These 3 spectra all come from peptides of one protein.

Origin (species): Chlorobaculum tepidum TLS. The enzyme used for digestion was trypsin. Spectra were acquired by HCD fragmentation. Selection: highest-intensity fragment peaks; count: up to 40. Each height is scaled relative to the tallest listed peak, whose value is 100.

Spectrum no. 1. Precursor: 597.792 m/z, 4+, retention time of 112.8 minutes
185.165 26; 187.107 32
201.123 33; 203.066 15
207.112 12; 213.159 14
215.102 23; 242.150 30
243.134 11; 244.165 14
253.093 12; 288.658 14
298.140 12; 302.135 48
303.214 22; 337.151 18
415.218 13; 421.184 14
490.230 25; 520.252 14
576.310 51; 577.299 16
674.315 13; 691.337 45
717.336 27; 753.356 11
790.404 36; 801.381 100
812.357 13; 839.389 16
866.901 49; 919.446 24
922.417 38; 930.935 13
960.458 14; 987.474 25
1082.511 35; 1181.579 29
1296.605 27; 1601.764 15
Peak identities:
185.165  VL-CO internal
187.107  DV-CO internal
201.123  b2
203.066  SD internal
213.159  VL internal
215.102  DV internal
242.150  LQ internal
253.093  HD internal
288.658  y5++
298.140  b3-H2O
302.135  SDV internal
303.214  y2
415.218  b4
421.184  PAHD internal
520.252  PAHDV internal
576.310  y5
674.315  y6-NH3
691.337  y6
717.336  y12++
790.404  y7
801.381  y14++
866.901  y15++
919.446  y8
922.417  y16-NH3++
930.935  y16++
987.474  y17++
1082.511  y9
1181.579  y10
1296.605  y11
1601.764  y14
Rank 1: ISDVLQMPAHDVYEVDTGDRK [99%]

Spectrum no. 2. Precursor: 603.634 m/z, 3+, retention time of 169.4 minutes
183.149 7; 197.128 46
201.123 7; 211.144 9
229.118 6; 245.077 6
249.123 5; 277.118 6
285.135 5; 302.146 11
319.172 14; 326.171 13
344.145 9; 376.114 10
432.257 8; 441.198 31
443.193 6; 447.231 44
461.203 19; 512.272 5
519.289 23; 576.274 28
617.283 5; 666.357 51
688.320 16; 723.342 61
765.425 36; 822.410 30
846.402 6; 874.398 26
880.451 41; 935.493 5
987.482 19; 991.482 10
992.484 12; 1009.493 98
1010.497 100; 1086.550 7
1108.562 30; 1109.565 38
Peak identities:
285.135  b2
302.146  y3-NH3
319.172  y3
447.231  y5
576.274  y6
617.283  b5
688.320  b6
723.342  y7
822.410  y8
846.402  a7
874.398  b7
935.493  y9
987.482  b8
1086.550  b9
Rank 1: FHQGFAWLVFEGAGSR [99%]

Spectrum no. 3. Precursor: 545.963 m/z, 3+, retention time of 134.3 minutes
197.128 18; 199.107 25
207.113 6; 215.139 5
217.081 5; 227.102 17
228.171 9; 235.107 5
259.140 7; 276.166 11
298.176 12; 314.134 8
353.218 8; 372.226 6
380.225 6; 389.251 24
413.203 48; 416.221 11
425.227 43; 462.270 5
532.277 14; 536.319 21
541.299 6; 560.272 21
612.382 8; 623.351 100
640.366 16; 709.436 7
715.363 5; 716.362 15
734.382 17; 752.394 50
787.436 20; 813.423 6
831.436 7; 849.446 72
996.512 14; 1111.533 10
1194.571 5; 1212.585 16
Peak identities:
197.128  PV internal
199.107  PE-CO internal
207.113  SF-CO internal
215.139  LT internal
217.081  TD internal
227.102  PE internal
228.171  b2
235.107  SF internal
259.140  y2-NH3
276.166  y2
298.176  PVT internal
314.134  PES internal
372.226  y3-NH3
389.251  y3
413.203  PVTD internal
416.221  y7-H2O++
425.227  y7++
536.319  y4
560.272  PVTDF internal
623.351  y5
640.366  b6
734.382  y6-H2O
752.394  y6
787.436  b7
831.436  y7-H2O
849.446  y7
996.512  y8
1111.533  y9
1194.571  y10-H2O
1212.585  y10
Rank 1: VKPVTDFPESFLTR [99%]

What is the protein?
Ribosome maturation factor RimM (rimM, Q8KD89).

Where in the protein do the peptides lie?
VKPVTDFPESFLTR (21-34), FHQGFAWLVFEGAGSR (56-71), ISDVLQMPAHDVYEVDTGDRK (118-138).

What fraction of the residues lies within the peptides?
31% of the sequence (51 out of 167 residues).